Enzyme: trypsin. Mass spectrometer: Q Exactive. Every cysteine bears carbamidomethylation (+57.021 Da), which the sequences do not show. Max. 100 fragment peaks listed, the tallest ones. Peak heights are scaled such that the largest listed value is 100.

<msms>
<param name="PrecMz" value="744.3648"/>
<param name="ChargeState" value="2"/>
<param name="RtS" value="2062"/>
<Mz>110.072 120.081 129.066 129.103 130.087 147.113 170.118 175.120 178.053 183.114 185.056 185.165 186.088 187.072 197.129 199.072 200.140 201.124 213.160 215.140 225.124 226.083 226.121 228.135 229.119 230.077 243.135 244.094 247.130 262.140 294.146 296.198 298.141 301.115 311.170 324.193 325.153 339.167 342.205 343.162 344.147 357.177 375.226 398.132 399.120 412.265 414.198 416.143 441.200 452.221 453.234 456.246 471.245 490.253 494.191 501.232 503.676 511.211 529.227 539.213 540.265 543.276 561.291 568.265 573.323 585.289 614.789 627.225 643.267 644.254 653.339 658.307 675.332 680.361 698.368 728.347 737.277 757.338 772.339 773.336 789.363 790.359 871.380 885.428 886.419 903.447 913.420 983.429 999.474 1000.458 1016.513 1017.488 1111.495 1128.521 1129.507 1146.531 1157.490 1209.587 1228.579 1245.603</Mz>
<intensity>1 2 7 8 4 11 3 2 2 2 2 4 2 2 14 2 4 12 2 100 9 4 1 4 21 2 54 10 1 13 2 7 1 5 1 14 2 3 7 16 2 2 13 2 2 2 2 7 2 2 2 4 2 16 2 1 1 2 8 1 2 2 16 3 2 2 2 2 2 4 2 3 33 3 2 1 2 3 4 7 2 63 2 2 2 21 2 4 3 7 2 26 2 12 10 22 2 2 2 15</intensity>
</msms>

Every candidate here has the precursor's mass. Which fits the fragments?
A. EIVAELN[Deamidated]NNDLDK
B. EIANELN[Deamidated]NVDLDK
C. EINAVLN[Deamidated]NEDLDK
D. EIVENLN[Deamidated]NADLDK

Choice D (EIVENLN[Deamidated]NADLDK). Matched b and y ion counts: 8 for A, 6 for B, 7 for C and 17 for D.

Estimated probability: 95%
Matched peaks: y1 at 147.113, y2 at 262.140, y3 at 375.226, y4 at 490.253, y5 at 561.291, y6 at 675.332, y7 at 790.359, y8 at 903.447, y8^2+ at 452.221, y9 at 1017.488, y10 at 1146.531, y11 at 1245.603, b2 at 243.135, b3 at 342.205, b4 at 471.245, b5 at 585.289, b6 at 698.368, y1-H2O at 129.103, y1-NH3 at 130.087, y5-H2O at 543.276, y6-NH3 at 658.307, y7-H2O at 772.339, y7-NH3 at 773.336, y8-H2O at 885.428, y8-NH3 at 886.419, y9-H2O at 999.474, y9-NH3 at 1000.458, y10-H2O at 1128.521, y10-NH3 at 1129.507, y11-NH3 at 1228.579, y11-NH3^2+ at 614.789, b2-H2O at 225.124, b3-H2O at 324.193, b4-H2O at 453.234, b5-NH3 at 568.265, b6-H2O at 680.361, a2 at 215.140, internal-IV-CO at 185.165, internal-NA at 186.088, internal-AD at 187.072, internal-NL-CO at 200.140, internal-VE-CO at 201.124, internal-IV at 213.160, internal-EN-H2O at 226.083, internal-NL at 228.135, internal-VE at 229.119, internal-N[Deamidated]N at 230.077, internal-EN at 244.094, internal-N[Deamidated]NA at 301.115, internal-VEN-H2O at 325.153, internal-ENL-H2O at 339.167, internal-VEN at 343.162, internal-DLD at 344.147, internal-ENL at 357.177, internal-LN[Deamidated]NA at 414.198, internal-N[Deamidated]NAD at 416.143, internal-IVEN at 456.246